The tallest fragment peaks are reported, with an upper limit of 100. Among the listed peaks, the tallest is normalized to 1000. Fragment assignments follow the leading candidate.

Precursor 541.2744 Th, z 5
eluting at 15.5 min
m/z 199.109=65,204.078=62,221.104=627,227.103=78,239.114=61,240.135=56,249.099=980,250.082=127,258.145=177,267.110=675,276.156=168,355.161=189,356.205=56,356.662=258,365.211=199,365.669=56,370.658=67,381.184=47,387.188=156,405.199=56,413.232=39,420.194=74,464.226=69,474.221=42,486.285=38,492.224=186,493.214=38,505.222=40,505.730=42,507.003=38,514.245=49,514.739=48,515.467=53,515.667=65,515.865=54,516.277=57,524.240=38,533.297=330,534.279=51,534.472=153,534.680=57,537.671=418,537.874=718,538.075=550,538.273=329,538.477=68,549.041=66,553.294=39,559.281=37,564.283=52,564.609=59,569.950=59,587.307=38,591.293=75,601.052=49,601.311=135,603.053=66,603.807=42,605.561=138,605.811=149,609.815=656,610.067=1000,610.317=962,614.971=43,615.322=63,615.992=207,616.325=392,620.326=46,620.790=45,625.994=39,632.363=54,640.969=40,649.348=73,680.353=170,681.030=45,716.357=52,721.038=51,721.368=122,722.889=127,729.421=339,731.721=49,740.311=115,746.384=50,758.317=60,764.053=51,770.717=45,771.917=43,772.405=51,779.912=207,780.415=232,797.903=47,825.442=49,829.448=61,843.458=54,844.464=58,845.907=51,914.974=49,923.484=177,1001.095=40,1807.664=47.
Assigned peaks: 199.109 -> PE-CO internal; 227.103 -> PE internal; 239.114 -> a2; 249.099 -> b2-H2O; 258.145 -> y2-H2O; 267.110 -> b2; 276.156 -> y2; 355.161 -> PEQ internal; 356.205 -> y6-H2O 2+; 365.211 -> y6 2+; 370.658 -> b6-H2O 2+; 387.188 -> y3-H2O; 405.199 -> y3; 413.232 -> y7-H2O 2+; 420.194 -> b11 3+; 474.221 -> SKEE internal; 486.285 -> y8 2+; 492.224 -> HPEQ internal; 515.467 -> y22 5+; 515.667 -> y22 5+ M+1; 515.865 -> y22 5+ M+2; 533.297 -> y4; 537.671 -> precursor-H2O 5+; 537.874 -> precursor-NH3 5+; 538.075 -> precursor-NH3 5+ M+1; 538.273 -> precursor-NH3 5+ M+2; 538.477 -> precursor-NH3 5+ M+3; 553.294 -> y14 3+; 591.293 -> PEQHV internal; 615.322 -> y10 2+; 615.992 -> y16 3+; 616.325 -> y16 3+ M+1; 620.790 -> b11-H2O 2+; 632.363 -> y5; 722.889 -> y12 2+; 729.421 -> y6; 740.311 -> b6-H2O; 758.317 -> b6; 779.912 -> y13 2+; 780.415 -> y20 3+; 825.442 -> y7-H2O; 829.448 -> y14 2+; 843.458 -> y7; 914.974 -> y16-NH3 2+; 923.484 -> y16 2+
Best match: EHPEQHVSTVNSKEEKNPVKEEK
Estimated confidence: 99%
Mods: none | Bonds covered: 16 of 22 | Neutral mass: 2701.336 Da | Order not fixed by the main ion series: E4-H6, S8-T9, S12-K13, E22-K23

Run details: Origin (species): Homo sapiens. Sample conditions: treatment: SP1 motif DNA; method: label-free; reduction/alkylation: TCEP and MMTS. Proteolysis was carried out with trypsin. The fragments were produced by HCD.